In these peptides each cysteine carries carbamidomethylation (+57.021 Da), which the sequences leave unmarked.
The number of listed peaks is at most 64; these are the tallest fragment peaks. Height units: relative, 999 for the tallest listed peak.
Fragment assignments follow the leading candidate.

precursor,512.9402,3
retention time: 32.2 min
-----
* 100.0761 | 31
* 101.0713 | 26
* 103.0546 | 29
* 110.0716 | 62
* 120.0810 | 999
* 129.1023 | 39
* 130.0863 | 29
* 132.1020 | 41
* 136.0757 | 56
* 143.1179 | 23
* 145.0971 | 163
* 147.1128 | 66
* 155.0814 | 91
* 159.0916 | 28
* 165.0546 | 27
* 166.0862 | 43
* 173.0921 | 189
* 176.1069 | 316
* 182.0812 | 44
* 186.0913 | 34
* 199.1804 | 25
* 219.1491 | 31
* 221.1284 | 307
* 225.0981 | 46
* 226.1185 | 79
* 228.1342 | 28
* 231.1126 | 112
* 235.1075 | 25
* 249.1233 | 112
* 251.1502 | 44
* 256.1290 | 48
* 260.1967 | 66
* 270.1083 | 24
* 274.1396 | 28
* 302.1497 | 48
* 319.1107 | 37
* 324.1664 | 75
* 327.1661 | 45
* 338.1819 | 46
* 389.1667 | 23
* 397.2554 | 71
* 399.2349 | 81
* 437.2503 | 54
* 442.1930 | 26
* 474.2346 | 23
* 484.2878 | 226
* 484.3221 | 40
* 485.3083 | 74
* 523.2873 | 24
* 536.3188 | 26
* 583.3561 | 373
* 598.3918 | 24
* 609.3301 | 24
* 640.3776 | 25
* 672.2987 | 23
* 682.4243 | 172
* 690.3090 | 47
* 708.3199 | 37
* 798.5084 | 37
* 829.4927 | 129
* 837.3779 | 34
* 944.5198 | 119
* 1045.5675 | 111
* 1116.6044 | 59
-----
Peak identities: 147.1128 [y1+ +K], 260.1967 [y2+ +I], 397.2554 [y3+ +H], 484.2878 [y4+ +S], 583.3561 [y5+ +V], 682.4243 [y6+ +V], 829.4927 [y7+ +F], 944.5198 [y8+ +D], 1045.5675 [y9+ +T], 523.2873 [y9++], 1116.6044 [y10+ +A], 609.3301 [y11++ +T], 249.1233 [b2+ +FT], 708.3199 [b7+], 129.1023 [y1-H2O+], 130.0863 [y1-NH3+], 231.1126 [b2-H2O+], 302.1497 [b3-H2O+], 474.2346 [b5-H2O+], 690.3090 [b7-H2O+], 837.3779 [b8-H2O+], 221.1284 [a2+], 145.0971 [int(TA-CO)], 155.0814 [int(TA-H2O)], 173.0921 [int(TA)], 225.0981 [int(SH)], 251.1502 [int(HI)], 256.1290 [int(TAT-H2O)], 274.1396 [int(TAT)], 324.1664 [int(VSH)], 338.1819 [int(SHI)], 389.1667 [int(TATD)], 437.2503 [int(VSHI)], 110.0716 [immonium H], 120.0810 [immonium F]
Call: FTATATDFVVSHIK [0.99]
Mods: none
Precursor mass error: +0.2 ppm
Matched intensity: 75%

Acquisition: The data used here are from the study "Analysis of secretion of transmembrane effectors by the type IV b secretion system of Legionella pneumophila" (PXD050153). The origin of the sample is Legionella pneumophila. Proteolysis was carried out with trypsin. Instrument = Q Exactive; fragmentation = HCD.